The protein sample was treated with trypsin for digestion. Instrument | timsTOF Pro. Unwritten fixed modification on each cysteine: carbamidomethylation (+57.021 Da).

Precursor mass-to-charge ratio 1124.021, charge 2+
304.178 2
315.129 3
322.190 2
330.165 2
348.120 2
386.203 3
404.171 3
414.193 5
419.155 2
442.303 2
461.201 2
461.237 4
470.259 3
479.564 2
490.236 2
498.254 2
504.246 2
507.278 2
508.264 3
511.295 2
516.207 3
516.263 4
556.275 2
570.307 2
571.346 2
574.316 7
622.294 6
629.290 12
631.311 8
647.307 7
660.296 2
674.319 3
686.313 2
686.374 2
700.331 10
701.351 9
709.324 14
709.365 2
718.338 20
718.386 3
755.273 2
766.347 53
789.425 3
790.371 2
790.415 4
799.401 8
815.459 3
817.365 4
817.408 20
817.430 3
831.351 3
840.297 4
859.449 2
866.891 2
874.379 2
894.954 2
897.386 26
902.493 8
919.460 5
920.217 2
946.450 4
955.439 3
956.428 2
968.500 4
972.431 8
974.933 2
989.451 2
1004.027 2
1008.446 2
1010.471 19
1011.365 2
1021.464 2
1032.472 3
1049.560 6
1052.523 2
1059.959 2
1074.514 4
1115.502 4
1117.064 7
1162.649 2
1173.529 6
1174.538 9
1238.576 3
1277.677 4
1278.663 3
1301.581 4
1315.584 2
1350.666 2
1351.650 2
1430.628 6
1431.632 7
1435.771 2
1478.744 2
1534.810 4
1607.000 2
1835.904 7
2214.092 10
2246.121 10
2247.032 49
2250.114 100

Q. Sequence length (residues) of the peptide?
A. Peptide length = 20 residues.

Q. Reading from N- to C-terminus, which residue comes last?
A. Arginine [R].

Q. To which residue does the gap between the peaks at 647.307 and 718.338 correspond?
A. The spacing comes out at 71.031. That corresponds to alanine (A), residue mass 71.037.

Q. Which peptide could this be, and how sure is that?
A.
- SVLSEMAVEQYLMGSDANFR (0.99)

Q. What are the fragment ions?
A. y7 = 766.35, precursor = 2247.03, y8 = 897.39, b8 = 817.41, b7 = 718.34, y9 = 1010.47, y6 = 709.32, b6-18 = 629.29, b7-18 = 700.33, b8-18 = 799.40, b6 = 647.31, y12 iso1 = 1431.63, y5 = 622.29, y12 = 1430.63, y10 = 1173.53, b5 = 516.26, b10 = 1074.51, y11 = 1301.58, precursor-17^2+ = 1115.50, b9 = 946.45, b5-18 = 498.25, int(LSE) = 330.17, y2 = 322.19, b12 = 1350.67, int(SEM) = 348.12, int(SEMA) = 419.16, y2-18 = 304.18, y4-17 = 490.24

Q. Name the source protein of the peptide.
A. Angiotensinogen (LOC113057014, A0A6P6L5F8, Carassius auratus), residues 366 to 385.

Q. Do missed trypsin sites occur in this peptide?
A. No site was missed.

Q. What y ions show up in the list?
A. y2, y5, y6, y7, y8, y9, y10, y11 and y12.